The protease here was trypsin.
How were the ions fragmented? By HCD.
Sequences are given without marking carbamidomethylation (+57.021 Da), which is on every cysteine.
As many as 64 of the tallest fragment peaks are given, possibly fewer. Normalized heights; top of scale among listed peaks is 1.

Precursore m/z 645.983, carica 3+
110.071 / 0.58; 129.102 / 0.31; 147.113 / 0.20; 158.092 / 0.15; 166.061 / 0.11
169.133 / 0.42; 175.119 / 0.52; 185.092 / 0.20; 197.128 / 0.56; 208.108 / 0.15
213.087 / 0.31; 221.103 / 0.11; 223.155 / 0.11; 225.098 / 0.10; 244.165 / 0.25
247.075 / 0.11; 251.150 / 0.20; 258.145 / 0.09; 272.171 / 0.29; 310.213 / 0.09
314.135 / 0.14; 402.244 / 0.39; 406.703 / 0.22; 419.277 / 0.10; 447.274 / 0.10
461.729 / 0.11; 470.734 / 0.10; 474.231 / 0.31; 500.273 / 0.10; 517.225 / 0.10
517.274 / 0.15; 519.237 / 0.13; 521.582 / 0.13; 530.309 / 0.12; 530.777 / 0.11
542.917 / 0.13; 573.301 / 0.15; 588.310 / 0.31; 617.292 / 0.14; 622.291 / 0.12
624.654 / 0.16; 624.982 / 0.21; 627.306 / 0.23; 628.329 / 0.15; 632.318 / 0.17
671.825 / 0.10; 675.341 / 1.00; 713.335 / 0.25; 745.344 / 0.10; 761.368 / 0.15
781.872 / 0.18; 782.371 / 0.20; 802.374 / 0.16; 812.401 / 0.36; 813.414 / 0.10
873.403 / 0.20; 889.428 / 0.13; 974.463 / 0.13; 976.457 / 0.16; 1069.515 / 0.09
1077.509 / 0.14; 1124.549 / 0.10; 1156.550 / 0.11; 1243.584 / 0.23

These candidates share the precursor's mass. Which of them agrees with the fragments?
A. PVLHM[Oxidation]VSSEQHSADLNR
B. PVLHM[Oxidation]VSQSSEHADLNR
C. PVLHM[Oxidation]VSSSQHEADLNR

Answer: A, PVLHM[Oxidation]VSSEQHSADLNR.

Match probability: 99%
What each peak is:
110.071: immonium H
158.092: y1-NH3+
169.133: a2+
175.119: y1+
197.128: b2+
223.155: internal LH-CO
225.098: internal HS
251.150: internal LH
310.213: b3+
402.244: y3+
406.703: y7++
419.277: a4+
447.274: b4+
461.729: y8-H2O++
470.734: y8++
517.274: y4+
530.309: b5-CH4SO+
542.917: y14+++
588.310: y5+
622.291: y11++
624.654: precursor-CH4SO+++
671.825: y12++
675.341: y6+
745.344: y13++
812.401: y7+
1069.515: y9+
1124.549: b10+
1156.550: y10+
1243.584: y11+